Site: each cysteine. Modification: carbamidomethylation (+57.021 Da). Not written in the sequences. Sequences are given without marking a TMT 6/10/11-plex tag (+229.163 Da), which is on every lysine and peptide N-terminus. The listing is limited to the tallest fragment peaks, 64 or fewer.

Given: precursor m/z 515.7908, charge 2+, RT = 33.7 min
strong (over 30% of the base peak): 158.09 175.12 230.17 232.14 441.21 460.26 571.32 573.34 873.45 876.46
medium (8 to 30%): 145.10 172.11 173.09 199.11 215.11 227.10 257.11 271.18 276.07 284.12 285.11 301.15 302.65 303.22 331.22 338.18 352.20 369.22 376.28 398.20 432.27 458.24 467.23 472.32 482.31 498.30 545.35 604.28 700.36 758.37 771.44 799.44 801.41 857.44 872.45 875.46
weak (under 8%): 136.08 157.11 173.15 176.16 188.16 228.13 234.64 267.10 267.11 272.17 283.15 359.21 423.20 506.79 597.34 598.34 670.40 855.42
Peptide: TELPEGR [near certain]
Formula: C41[13C]4H76N11[15N]O15 | Calculated monoisotopic mass: 1029.5658 Da | Error: +1.2 ppm | Share of listed intensity explained: 57% | Bonds covered: 6 of 6 | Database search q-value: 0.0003 | Measured neutral mass: 1029.567 Da | Order taken from the database: none
Peak labels:
m/z 157.11: y1-H2O
m/z 158.09: y1-NH3
m/z 175.12: y1
m/z 199.11: internal PE-CO
m/z 215.11: y2-NH3
m/z 227.10: internal PE
m/z 230.17: tag ion
m/z 232.14: y2
m/z 284.12: internal PEG
m/z 303.22: a1
m/z 331.22: b1
m/z 432.27: a2
m/z 441.21: y4-NH3
m/z 458.24: y4
m/z 460.26: b2
m/z 506.79: parent-H2O++
m/z 545.35: a3
m/z 571.32: y5
m/z 573.34: b3
m/z 670.40: b4
m/z 700.36: y6
m/z 771.44: a5
m/z 799.44: b5

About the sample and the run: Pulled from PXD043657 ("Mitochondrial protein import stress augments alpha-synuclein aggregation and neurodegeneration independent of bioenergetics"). The specimen is from Mus musculus. Experimental condition: material: spinal cord, Triton X-100 insoluble fraction; extract: 0.5% Triton X-100 insoluble fraction. The protease here was trypsin. The mass spectrometer used for acquisition was Orbitrap Fusion Lumos.